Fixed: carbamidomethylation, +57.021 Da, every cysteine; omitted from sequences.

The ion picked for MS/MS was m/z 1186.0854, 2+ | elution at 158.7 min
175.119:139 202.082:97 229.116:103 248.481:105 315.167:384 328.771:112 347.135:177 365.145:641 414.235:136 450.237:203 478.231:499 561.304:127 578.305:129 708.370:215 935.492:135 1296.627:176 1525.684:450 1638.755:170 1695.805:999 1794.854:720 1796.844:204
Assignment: YSNLVVGLNDTMENLFASLDR
Posterior probability: 0.99
Mods: none; Explained intensity: 91%; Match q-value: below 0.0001; Neutral mass: 2370.156 Da; Order taken from the database: Y1-N3, N9-D10, T11-E13, N14-L15, A17-D20
Assignments: y1 = 175.119 | y5 = 561.304 | y6 = 708.370 | y8 = 935.492 | y11 = 1296.627 | y13 = 1525.684 | y14 = 1638.755 | y15 = 1695.805 | y16 = 1794.854 | b3 = 365.145 | b4 = 478.231 | b3-H2O = 347.135 | a4 = 450.237 | int. SN = 202.082 | int. LD = 229.116 | int. SNL = 315.167 | int. SNLV = 414.235

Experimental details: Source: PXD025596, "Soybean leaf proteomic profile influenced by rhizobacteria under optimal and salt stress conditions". Sample from Glycine max. Recorded for this sample: material: leaf; setting: growth chamber, vermiculite; time: 28 days after planting. Protein digestion was performed with trypsin. The mass spectrometer used for acquisition was Q Exactive HF.